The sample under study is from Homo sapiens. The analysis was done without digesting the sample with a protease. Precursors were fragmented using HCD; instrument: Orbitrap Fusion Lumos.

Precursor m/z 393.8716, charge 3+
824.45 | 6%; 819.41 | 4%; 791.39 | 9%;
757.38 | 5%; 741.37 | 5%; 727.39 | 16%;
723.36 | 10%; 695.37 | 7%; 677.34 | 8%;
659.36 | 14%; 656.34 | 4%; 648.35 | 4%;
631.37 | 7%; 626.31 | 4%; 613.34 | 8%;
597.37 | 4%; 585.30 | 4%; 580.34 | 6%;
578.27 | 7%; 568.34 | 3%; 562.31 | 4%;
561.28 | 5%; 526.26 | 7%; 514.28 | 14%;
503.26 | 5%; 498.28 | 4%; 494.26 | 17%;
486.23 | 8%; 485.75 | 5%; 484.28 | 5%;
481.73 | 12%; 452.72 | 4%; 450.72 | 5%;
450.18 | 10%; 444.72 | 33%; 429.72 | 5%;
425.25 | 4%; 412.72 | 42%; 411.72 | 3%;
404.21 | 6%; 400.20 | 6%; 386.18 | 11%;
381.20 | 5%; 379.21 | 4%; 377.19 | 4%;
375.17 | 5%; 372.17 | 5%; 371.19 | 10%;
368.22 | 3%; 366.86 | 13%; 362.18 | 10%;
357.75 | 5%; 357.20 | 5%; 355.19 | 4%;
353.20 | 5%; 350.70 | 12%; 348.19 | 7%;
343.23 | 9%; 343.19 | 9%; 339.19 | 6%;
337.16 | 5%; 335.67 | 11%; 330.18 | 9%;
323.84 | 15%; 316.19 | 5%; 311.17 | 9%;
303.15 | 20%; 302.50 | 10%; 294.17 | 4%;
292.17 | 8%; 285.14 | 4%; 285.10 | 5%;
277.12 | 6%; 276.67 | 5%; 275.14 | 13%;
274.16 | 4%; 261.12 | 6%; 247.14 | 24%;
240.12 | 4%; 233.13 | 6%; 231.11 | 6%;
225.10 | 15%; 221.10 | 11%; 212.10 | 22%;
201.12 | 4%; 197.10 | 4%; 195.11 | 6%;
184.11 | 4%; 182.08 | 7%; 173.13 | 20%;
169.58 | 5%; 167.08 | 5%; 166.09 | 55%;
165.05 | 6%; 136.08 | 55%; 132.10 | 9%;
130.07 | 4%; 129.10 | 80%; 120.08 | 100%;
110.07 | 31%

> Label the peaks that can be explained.
* 110.07 = immonium H
* 120.08 = immonium F
* 136.08 = immonium Y
* 166.09 = y1
* 195.11 = b3 2+
* 274.16 = b2-H2O
* 275.14 = b2-NH3
* 285.14 = y2-H2O
* 292.17 = b2
* 303.15 = y2
* 311.17 = int. PNV
* 357.20 = b6-NH3 2+
* 375.17 = int. YPN
* 386.18 = y3-CH4SO
* 412.72 = y7-CH4SO 2+
* 444.72 = y7 2+
* 450.18 = y3
* 486.23 = b4-NH3
* 494.26 = y8-CH4SO 2+
* 503.26 = b4
* 514.28 = y4-CH4SO
* 526.26 = y8 2+
* 578.27 = y4
* 585.30 = b5-NH3
* 613.34 = y5-CH4SO
* 677.34 = y5
* 723.36 = int. PNVKM[Oxidation]H
* 727.39 = y6-CH4SO
* 791.39 = y6
* 824.45 = y7-CH4SO

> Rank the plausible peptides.
KYPNVKM[Oxidation]HF
Estimated probability: 0.99

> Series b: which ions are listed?
b2, b3 and b4.

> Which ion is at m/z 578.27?
The ion observed at m/z 578.27 is y4. It represents the last 4 residues (KMHF), charge 1+.

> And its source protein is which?
Kynurenine 3-monooxygenase (KMO, O15229), residues 124 to 132.

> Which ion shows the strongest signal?
The m/z 120.08 peak is immonium F, meaning the immonium ion of phenylalanine.